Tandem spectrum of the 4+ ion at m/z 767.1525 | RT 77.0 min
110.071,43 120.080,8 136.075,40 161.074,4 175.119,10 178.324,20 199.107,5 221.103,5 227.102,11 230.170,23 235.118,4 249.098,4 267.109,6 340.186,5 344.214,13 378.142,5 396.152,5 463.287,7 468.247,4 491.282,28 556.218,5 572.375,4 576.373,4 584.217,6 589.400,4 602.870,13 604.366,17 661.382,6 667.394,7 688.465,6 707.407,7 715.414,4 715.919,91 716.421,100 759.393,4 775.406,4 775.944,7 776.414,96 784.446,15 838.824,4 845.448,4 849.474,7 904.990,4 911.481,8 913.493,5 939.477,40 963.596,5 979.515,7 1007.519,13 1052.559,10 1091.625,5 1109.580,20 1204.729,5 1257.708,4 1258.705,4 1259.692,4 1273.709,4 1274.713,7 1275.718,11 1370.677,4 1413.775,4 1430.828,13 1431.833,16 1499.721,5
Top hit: (tmt)-NFIGDYIGMEEHPELQQFVGK(tmt)R
Estimated confidence: very strong
Not ruled out: nothing close
PTMs: a TMT 6/10/11-plex tag on the N-terminus and a TMT 6/10/11-plex tag on K21
Mass error: -1.2 ppm
Matched intensity: 85%
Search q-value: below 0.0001
Taxon: Homo sapiens
Observed mass: 3064.581 Da
Residues whose order the peaks leave open: L15-Q16, Q17-F18, G20-K21
Matched peaks:
- y1, 175.119
- y3, 589.400
- y4, 688.465
- y6, 963.596
- y8, 1204.729
- y8++, 602.870
- y9++, 667.394
- y10, 1430.828
- y10++, 715.919
- y11++, 784.446
- y13++, 913.493
- y15++, 1007.519
- b1, 344.214
- b2, 491.282
- b3, 604.366
- b4, 661.382
- b5, 776.414
- b6, 939.477
- b7, 1052.559
- b8, 1109.580
- y3-NH3, 572.375
- y10-NH3++, 707.407
- y11-NH3++, 775.944
- b5-NH3, 759.393
- a2, 463.287
- a3, 576.373
- a6, 911.481
- internal PE-CO, 199.107
- internal PE, 227.102
- internal HP, 235.118
- internal EH-H2O, 249.098
- internal EH, 267.109
- internal PEL, 340.186
- internal EEH-H2O, 378.142
- internal EEH, 396.152
- internal PELQ, 468.247
- imm. H, 110.071
- imm. F, 120.080
- imm. Y, 136.075
- intact tag, 230.170
- y10++ 13C, 716.421
- y10 13C, 1431.833

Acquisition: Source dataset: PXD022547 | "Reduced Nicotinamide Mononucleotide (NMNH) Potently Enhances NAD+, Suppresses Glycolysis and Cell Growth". Species of origin: Homo sapiens. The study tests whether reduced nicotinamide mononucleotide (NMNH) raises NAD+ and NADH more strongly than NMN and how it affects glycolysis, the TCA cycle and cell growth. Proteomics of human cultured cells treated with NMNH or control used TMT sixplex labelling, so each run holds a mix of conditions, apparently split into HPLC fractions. The protease here was trypsin. Which instrument and fragmentation? Orbitrap Fusion Lumos and HCD.